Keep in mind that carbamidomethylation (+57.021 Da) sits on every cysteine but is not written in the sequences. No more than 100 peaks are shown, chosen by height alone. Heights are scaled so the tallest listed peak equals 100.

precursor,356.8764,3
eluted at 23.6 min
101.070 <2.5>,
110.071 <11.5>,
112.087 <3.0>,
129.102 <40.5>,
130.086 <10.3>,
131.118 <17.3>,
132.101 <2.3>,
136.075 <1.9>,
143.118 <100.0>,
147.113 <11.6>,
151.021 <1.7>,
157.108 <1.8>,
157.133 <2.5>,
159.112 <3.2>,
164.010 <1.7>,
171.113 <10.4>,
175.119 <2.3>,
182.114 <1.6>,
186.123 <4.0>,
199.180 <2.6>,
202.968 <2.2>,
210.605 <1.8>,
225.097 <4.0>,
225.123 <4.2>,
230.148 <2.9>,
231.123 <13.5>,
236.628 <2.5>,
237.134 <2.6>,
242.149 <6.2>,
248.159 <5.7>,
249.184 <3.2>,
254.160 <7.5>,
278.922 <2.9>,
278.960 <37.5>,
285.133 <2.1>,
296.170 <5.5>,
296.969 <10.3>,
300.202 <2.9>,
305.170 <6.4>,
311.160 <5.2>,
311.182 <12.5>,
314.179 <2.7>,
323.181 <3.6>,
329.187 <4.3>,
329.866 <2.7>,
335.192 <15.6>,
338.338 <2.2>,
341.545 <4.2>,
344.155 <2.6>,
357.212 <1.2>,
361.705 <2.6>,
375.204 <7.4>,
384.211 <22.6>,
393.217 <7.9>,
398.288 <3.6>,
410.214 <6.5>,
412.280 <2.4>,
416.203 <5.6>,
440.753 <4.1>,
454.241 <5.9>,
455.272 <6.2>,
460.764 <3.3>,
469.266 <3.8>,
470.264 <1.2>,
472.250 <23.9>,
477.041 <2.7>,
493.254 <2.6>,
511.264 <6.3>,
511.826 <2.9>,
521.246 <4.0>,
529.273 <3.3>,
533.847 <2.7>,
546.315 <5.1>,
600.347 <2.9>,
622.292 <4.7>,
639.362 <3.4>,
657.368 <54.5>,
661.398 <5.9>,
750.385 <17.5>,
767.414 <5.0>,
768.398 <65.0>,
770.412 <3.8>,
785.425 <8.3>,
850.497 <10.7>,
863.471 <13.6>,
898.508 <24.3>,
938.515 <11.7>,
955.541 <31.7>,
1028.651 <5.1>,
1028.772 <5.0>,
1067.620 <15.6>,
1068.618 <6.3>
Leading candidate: GLLQGKHSTK (99%)
Chemical formula: C46H81N15O14 | Calculated monoisotopic mass: 1067.6087 Da | Error: -1.3 ppm | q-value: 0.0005 | Source protein: Poly [ADP-ribose] polymerase 2 (PARP2, Q9UGN5) | Location: 507-516 | Neutral mass: 1067.607 Da | Stretches of unproven order: G1-L2
Annotation: {"143.118": "a2", "768.398": "y7-NH3", "657.368": "y6", "129.102": "y1-H2O", "898.508": "y8", "472.250": "y4", "384.211": "y7-H2O²⁺", "335.192": "y3", "147.113": "y1", "110.071": "immonium H", "171.113": "b2", "130.086": "y1-NH3", "785.425": "y7", "393.217": "y7²⁺", "410.214": "internal GKHS", "1068.618": "precursor", "242.149": "internal LQ", "454.241": "y4-H2O", "248.159": "y2", "767.414": "y7-H2O", "329.187": "y6²⁺", "440.753": "y8-H2O²⁺", "186.123": "internal GK", "225.097": "internal HS", "323.181": "internal GKH", "639.362": "y6-H2O", "230.148": "y2-H2O", "600.347": "y5", "314.179": "internal QGK", "236.628": "y4²⁺", "101.070": "immonium Q"}

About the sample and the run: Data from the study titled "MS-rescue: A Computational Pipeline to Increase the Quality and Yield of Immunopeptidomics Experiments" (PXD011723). In terms of species, the sample is from Homo sapiens. Sample conditions: strain: Jurkat; material: cells; health: T-cell acute lymphoblastic leukemia; treatment: lysis with sodium deoxycholate; dose: 0.25% (w/v); extract: HLA class I immunoprecipitation (W6/32); fraction: pooled odd fractions. Measurement was carried out with no protease digestion. Instrument = Orbitrap Fusion Lumos.